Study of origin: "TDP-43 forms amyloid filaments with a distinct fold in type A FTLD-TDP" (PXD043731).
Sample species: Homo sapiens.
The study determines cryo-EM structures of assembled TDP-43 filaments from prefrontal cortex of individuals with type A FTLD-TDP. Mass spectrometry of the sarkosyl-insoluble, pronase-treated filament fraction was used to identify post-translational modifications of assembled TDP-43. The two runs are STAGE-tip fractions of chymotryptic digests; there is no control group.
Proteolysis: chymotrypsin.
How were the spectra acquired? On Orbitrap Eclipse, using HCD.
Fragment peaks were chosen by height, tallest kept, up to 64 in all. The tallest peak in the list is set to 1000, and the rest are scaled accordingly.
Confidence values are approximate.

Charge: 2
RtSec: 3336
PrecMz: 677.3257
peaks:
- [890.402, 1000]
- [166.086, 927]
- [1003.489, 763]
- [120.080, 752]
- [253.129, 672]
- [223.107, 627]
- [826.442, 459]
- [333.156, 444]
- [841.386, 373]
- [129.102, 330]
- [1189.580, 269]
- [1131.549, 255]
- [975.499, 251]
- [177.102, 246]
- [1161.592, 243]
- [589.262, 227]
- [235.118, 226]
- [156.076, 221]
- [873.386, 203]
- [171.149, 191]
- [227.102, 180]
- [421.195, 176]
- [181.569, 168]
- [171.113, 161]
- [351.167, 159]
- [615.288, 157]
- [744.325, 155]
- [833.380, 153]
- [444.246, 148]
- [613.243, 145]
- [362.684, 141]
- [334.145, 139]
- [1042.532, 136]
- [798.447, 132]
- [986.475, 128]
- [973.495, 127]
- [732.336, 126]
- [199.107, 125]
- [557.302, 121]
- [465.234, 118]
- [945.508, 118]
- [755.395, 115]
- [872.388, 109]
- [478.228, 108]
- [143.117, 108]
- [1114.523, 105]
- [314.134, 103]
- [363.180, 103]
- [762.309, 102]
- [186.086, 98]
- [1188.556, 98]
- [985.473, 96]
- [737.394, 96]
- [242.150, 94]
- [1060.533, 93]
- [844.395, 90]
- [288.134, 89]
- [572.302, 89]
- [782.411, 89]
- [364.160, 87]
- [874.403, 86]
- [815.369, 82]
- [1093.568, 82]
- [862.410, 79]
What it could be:
1) KLSDQC[Carbamidomethyl]TGLQGF 99%
Modified residues: carbamidomethylation on C6
Chemical formula: C57H92N16O20S
Monoisotopic mass: 1352.6395 Da
Mass error: -1.9 ppm
Explained intensity: 50%
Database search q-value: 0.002
Organism: Homo sapiens
Fragment assignments: {"166.086": "y1 +F", "223.107": "y2 +G", "351.167": "y3 +Q", "444.246": "b4", "572.302": "b5 +Q", "732.336": "b6 +C[Carbamidomethyl]", "833.380": "b7 +T", "890.402": "b8 +G", "1003.489": "b9 +L", "1131.549": "b10 +Q", "1188.556": "b11 +G", "333.156": "y3-H2O", "334.145": "y3-NH3", "815.369": "b7-H2O", "872.388": "b8-H2O", "873.386": "b8-NH3", "985.473": "b9-H2O", "986.475": "b9-NH3", "1114.523": "b10-NH3", "862.410": "a8", "143.117": "int GL-CO", "171.113": "int GL", "186.086": "int QG", "242.150": "int LQ", "120.080": "imm(F)"}